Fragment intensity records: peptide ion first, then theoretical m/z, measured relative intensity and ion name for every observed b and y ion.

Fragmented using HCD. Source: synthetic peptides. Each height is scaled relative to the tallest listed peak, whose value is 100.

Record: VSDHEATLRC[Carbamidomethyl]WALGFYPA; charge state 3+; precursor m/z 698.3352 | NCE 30
  187.11: 100 y2
  798.88: 42 b14²⁺
  872.42: 19 b15²⁺
  713.83: 17 b12²⁺
  770.37: 10 b13²⁺
  350.17: 6 y3
  678.31: 6 b11²⁺
  953.95: 5 y16²⁺
  568.24: 4 b5
  439.19: 3 b4
  585.27: 2 b10²⁺
  639.27: 2 b6

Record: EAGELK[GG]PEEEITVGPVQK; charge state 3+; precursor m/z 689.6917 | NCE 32
  528.31: 100 y5
  728.43: 84 y7
  627.38: 43 y6
  471.29: 30 y4
  1325.69: 25 y12
  275.17: 19 y2
  742.37: 19 b6
  841.51: 17 y8
  784.42: 12 y13²⁺
  970.56: 12 y9
  1099.60: 10 y10
  147.11: 9 y1
  201.09: 7 b2
  258.11: 7 b3
  1226.55: 7 b10
  387.15: 6 b4
  1097.51: 5 b9
  374.24: 4 y3
  500.24: 4 b5

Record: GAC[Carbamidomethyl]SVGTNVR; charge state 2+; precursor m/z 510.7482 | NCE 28
  546.30: 100 y5
  732.40: 48 y7
  446.72: 36 y8²⁺
  645.37: 33 y6
  289.10: 21 b3
  489.28: 10 y4
  892.43: 7 y8
  129.07: 6 b2
  376.13: 5 b4
  388.23: 5 y3
  175.12: 4 y1
  475.20: 4 b5
  274.19: 2 y2